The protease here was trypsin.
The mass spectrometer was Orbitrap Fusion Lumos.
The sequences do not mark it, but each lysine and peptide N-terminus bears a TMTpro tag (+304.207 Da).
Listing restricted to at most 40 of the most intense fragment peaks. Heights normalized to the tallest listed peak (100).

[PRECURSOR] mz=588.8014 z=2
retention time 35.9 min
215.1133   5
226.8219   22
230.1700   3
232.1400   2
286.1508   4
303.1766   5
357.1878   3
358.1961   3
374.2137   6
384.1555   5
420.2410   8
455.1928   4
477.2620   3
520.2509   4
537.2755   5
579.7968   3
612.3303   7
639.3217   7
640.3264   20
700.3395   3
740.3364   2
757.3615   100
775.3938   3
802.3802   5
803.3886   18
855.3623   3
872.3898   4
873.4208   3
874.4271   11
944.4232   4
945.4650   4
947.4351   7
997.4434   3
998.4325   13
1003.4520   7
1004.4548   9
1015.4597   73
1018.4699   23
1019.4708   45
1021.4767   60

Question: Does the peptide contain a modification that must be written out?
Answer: No modifications to list.

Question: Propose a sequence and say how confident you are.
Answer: DGYYAAGR
Confidence: firm, 99%

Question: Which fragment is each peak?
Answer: y2-NH3 = 215.1133 | y2 = 232.1400 | y3-NH3 = 286.1508 | y3 = 303.1766 | y4-NH3 = 357.1878 | y4 = 374.2137 | internal-GYY = 384.1555 | b1 = 420.2410 | internal-GYYA = 455.1928 | b2 = 477.2620 | y5-NH3 = 520.2509 | y5 = 537.2755 | p-H2O++ = 579.7968 | a3 = 612.3303 | b3 = 640.3264 | y6 = 700.3395 | y7-NH3 = 740.3364 | y7 = 757.3615 | a4 = 775.3938 | b4 = 803.3886 | b5 = 874.4271 | b6 = 945.4650

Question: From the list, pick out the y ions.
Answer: y2, y3, y4, y5, y6 and y7.

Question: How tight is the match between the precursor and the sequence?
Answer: Calculated m/z 588.8021 implies an error of -1.1 ppm.

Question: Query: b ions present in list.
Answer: b1, b2, b3, b4, b5 and b6.